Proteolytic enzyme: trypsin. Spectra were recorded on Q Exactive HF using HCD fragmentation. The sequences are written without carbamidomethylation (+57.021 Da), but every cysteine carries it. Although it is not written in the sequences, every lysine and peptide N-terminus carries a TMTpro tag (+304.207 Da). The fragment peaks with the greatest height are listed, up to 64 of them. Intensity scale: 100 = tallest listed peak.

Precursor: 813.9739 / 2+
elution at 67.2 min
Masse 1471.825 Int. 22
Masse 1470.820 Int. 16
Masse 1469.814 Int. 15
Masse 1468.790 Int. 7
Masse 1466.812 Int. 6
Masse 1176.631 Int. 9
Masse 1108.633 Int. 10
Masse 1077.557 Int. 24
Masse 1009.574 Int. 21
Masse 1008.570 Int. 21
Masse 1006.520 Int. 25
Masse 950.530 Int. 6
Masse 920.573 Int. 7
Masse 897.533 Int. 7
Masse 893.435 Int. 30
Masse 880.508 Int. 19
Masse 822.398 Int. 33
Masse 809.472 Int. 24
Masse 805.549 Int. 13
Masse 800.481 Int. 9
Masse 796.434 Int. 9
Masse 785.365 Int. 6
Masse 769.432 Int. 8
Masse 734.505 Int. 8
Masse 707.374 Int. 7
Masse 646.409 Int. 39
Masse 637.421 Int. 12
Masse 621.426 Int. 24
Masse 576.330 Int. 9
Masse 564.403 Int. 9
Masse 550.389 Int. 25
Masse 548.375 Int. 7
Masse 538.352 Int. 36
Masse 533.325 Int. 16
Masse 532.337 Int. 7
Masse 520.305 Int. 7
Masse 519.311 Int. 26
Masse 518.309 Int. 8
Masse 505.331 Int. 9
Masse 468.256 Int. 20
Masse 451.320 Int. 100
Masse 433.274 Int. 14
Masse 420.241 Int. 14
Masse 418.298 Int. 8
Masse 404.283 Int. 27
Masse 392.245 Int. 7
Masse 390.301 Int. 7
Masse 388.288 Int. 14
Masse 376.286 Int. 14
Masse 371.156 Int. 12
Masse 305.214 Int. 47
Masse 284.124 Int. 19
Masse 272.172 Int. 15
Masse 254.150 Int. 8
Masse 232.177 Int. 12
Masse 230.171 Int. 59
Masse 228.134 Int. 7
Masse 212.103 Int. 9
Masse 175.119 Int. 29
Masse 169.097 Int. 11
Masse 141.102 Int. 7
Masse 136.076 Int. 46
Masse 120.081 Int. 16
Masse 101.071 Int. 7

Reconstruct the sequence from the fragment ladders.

The 2+ precursor ion, m/z 813.9739, has neutral mass 1625.933 Da.

The y-ion series, read from the C-terminus, with a start of 19.018 (water plus a proton):
y1 451.320: +432.302 = K(+304.21)
y2 550.389: +99.069 = V
y3 621.426: +71.037 = A
y4 734.505: +113.079 = L/I
y5 805.549: +71.044 = A
y6 920.573: +115.024 = D
y8 1108.633: +188.060 = tentatively G + M, or S + T, order unknown
Remaining mass between the last y ion and MH+: 518.31 = tentatively D + V, after taking off the terminal +304.21, order unknown

Series: b; read from: N-terminus; start: a proton (1.007):
b1 404.283: +403.276 = V with the terminal +304.21
b2 519.311: +115.028 = D
b3 576.330: +57.019 = G
b4 707.374: +131.044 = M
b5 822.398: +115.024 = D
b6 893.435: +71.037 = A
b7 1006.520: +113.085 = L/I
b8 1077.557: +71.037 = A
b9 1176.631: +99.074 = V
The gap from the last b ion to the whole peptide (MH+, less water) is 432.30, which corresponds to K(+304.21)

Record: peptide VDGMDALAVK, matched; mass 1625.931 Da, calculated. Telling L from I takes more than these masses.

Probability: 99%
Fragment annotation:
- 451.320: y1
- 550.389: y2
- 621.426: y3
- 734.505: y4
- 805.549: y5
- 920.573: y6
- 1108.633: y8
- 404.283: b1
- 519.311: b2
- 576.330: b3
- 707.374: b4
- 822.398: b5
- 893.435: b6
- 1006.520: b7
- 1077.557: b8
- 1176.631: b9
- 376.286: a1
- 305.214: whole tag